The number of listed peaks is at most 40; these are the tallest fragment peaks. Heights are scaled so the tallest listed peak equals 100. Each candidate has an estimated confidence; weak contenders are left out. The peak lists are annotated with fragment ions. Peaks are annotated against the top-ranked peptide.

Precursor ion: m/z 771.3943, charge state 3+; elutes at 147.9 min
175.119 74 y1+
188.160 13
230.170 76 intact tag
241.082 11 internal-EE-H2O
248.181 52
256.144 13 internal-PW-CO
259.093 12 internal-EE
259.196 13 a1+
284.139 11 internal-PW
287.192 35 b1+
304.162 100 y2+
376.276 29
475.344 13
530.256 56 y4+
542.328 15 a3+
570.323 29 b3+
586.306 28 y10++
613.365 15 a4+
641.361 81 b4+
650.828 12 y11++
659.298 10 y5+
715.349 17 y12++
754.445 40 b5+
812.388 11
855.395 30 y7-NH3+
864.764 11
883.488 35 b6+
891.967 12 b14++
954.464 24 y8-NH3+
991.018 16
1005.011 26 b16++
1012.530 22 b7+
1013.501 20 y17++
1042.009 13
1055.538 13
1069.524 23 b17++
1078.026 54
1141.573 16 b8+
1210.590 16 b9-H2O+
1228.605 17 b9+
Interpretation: (+229.16)-GPWALEEESLVGREPEER - almost certain
Modifications: a TMT 6/10/11-plex tag on the N-terminus
Formula: C98[13C]4H159N26[15N]O34
Mass error: -1.6 ppm
Intensity explained: 80%
Cleavages seen: 12 of 17
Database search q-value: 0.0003
Protein's organism: Homo sapiens

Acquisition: The sample is from Homo sapiens. Recorded for this sample: material: lung tissue; clinical group: never-smoker lung adenocarcinoma without EGFR or ALK alteration; extract: tryptic peptides, high-pH reversed-phase fraction, global proteome; fraction: 23. Protein cleavage by trypsin. Acquisition details: instrument Q Exactive, fragmentation HCD.